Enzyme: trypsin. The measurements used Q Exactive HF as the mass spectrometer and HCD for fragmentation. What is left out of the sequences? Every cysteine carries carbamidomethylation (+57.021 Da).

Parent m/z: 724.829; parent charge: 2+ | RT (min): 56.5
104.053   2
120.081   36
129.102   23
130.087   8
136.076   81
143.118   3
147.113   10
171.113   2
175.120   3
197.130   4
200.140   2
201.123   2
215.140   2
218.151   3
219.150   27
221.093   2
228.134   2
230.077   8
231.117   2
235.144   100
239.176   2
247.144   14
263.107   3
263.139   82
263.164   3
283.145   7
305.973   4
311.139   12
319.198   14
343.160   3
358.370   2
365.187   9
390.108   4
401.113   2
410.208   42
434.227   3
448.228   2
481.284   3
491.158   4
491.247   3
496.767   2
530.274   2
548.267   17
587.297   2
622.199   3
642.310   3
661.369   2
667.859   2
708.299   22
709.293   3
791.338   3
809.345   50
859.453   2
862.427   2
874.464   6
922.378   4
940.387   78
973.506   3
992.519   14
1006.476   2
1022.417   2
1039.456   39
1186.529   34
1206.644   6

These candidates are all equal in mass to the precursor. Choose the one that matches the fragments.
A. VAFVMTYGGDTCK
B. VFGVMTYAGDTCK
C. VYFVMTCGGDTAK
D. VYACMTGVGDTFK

C, peptide VYFVMTCGGDTAK. Matched fragment ions of the b and y series: 2 for A, 2 for B, 13 for C and 3 for D.

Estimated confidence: confident
Peak annotations: 147.113 y1 +K; 218.151 y2 +A; 319.198 y3 +T; 434.227 y4 +D; 491.247 y5 +G; 548.267 y6 +G; 708.299 y7 +C; 809.345 y8 +T; 940.387 y9 +M; 1039.456 y10 +V; 1186.529 y11 +F; 263.139 b2 +VY; 410.208 b3 +F; 129.102 y1-H2O; 130.087 y1-NH3; 200.140 y2-H2O; 201.123 y2-NH3; 791.338 y8-H2O; 922.378 y9-H2O; 235.144 a2; 219.150 internal-FV-CO; 230.077 internal-GGD; 231.117 internal-VM; 247.144 internal-FV; 283.145 internal-YF-CO; 311.139 internal-YF; 390.108 internal-CGGD; 104.053 immonium M; 120.081 immonium F; 136.076 immonium Y